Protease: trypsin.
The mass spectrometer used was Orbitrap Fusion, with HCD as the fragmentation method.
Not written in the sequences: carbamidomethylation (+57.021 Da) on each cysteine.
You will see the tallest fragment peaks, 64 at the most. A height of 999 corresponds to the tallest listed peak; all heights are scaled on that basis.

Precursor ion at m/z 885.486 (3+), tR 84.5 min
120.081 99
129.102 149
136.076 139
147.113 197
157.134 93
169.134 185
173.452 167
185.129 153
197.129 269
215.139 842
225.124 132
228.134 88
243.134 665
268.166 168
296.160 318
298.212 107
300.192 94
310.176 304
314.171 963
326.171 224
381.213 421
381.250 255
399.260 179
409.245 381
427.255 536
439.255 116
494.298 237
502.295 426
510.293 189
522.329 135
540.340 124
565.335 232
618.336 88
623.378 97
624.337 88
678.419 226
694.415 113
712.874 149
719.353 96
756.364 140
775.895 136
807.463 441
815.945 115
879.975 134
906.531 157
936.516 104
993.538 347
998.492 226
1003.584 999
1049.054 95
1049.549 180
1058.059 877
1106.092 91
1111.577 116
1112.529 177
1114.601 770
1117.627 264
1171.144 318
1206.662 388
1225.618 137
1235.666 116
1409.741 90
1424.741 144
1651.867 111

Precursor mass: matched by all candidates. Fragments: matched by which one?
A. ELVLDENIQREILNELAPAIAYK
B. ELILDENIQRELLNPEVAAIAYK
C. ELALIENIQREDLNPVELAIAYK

C: ELALIENIQREDLNPVELAIAYK. Matched b and y fragment ions: 7 for A, 7 for B and 26 for C.

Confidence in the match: very high, 99%
Annotated peaks:
  147.113 y1
  310.176 y2
  381.213 y3
  494.298 y4
  565.335 y5
  678.419 y6
  807.463 y7
  906.531 y8
  1003.584 y9
  502.295 y9^2
  1117.627 y10
  815.945 y14^2
  879.975 y15^2
  936.516 y16^2
  993.538 y17^2
  1058.059 y18^2
  1114.601 y19^2
  1171.144 y20^2
  1206.662 y21^2
  243.134 b2
  314.171 b3
  427.255 b4
  540.340 b5
  1424.741 b12
  712.874 b12^2
  1651.867 b14
  129.102 y1-H2O
  1049.054 y18-H2O^2
  1049.549 y18-NH3^2
  1106.092 y19-NH3^2
  225.124 b2-H2O
  296.160 b3-H2O
  409.245 b4-H2O
  522.329 b5-H2O
  215.139 a2
  399.260 a4
  157.134 int. LA-CO
  169.134 int. PV-CO
  185.129 int. LA
  197.129 int. PV
  228.134 int. NI
  298.212 int. LAL
  326.171 int. PVE
  439.255 int. PVEL
  510.293 int. PVELA
  623.378 int. PVELAI
  136.076 Imm-Y